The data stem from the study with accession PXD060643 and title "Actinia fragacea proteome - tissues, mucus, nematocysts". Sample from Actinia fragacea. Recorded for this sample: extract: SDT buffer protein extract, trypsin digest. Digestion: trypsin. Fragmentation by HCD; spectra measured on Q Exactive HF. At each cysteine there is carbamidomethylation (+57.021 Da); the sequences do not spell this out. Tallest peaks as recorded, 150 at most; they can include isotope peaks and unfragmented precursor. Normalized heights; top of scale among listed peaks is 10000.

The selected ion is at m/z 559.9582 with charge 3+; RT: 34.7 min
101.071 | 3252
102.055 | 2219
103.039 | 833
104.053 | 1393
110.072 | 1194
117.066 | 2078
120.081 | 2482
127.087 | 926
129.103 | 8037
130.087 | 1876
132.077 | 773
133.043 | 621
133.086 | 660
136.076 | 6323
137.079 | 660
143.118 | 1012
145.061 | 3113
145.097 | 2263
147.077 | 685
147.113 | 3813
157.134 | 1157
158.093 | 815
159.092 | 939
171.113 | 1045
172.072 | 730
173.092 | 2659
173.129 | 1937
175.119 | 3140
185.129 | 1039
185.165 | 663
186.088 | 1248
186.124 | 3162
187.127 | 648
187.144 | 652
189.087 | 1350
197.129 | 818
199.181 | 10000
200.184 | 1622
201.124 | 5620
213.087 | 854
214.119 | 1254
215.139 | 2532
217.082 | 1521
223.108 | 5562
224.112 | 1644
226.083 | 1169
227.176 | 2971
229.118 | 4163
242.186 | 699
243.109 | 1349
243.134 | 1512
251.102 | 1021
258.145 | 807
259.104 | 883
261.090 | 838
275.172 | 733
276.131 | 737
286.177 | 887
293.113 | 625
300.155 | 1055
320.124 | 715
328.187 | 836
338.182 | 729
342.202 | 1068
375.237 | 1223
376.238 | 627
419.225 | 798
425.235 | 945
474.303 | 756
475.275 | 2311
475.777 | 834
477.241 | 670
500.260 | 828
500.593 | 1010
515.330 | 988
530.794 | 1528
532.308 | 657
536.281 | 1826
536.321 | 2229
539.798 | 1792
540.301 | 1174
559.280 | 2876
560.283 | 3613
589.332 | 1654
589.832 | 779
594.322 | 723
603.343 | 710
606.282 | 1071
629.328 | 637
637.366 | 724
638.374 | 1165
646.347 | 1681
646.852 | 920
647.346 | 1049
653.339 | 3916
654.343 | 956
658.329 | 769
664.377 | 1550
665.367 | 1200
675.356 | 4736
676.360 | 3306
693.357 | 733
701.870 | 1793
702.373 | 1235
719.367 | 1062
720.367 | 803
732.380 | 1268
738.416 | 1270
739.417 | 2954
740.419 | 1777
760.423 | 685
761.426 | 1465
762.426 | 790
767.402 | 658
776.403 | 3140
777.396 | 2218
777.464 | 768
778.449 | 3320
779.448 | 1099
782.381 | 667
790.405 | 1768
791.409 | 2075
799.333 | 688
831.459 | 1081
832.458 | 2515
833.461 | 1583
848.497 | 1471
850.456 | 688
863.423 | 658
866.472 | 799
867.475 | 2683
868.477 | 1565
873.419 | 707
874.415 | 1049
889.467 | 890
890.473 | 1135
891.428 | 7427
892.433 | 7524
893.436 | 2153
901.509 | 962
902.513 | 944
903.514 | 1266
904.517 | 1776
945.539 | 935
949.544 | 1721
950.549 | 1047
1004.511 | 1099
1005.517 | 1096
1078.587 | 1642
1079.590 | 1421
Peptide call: SGNQNVETALKNFQK (0.99)
Formula: C71H116N22O25
Theoretical neutral mass: 1676.8482 Da
Mass error: +2.7 ppm
Matched intensity: 22%
Bond coverage: 12 of 14
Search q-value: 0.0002
Neutral mass: 1676.853 Da
Order taken from the database: S1-G2, N12-F13
Peak labels:
y1-18	129.103
y1	147.113
imm. Q	101.071
b2	145.061
imm. F	120.081
y8^2	475.275
imm. E	102.055
a2	117.066
y1-17	130.087
y4	536.281
y12-17^2	701.870
y9^2	539.798
y8	949.544
y11^2	646.347
y10^2	589.332
y9	1078.587
y5	664.377
y9-18^2	530.794
y7	848.497
y9 isotope	1079.590
y12-17^2 isotope	702.373
y9^2 isotope	540.301
y8 isotope	950.549
y11^2 isotope	646.852
b3	259.104
y8^2 isotope	475.777
y2-17	258.145
y10^2 isotope	589.832
y6	777.464
y2	275.172
y13^2	767.402